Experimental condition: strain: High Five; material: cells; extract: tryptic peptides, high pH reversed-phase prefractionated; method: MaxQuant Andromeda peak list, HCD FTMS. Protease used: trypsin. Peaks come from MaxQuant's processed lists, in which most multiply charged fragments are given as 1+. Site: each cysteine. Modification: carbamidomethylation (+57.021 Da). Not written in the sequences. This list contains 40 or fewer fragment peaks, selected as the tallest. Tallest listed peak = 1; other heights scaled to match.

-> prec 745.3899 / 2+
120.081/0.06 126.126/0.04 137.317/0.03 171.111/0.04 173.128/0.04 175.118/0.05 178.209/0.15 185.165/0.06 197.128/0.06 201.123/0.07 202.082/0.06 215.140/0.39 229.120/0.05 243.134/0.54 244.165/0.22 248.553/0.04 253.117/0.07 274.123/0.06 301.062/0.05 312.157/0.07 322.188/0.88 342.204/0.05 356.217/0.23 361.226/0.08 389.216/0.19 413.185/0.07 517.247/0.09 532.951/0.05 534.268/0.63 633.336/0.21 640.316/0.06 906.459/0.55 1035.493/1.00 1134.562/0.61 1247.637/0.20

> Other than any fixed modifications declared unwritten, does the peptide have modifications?
No modifications to list.

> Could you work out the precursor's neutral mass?
Taking the proton mass 1.00728 off the m/z and then multiplying by 2 gives 1488.765 Da.

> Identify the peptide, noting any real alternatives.
EILVECLVPDFR
Probability: 99%
Other candidates: none found

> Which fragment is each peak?
F immonium at 120.081 | y1 at 175.118 | internal VP at 197.128 | internal VE-CO at 201.123 | a2 at 215.140 | internal VE at 229.120 | b2 at 243.134 | internal CL at 274.123 | internal VPD at 312.157 | y2 at 322.188 | internal LVE at 342.204 | b3 at 356.217 | y4 at 534.268 | y5 at 633.336 | y7 at 906.459 | y8 at 1035.493 | y9 at 1134.562 | y10 at 1247.637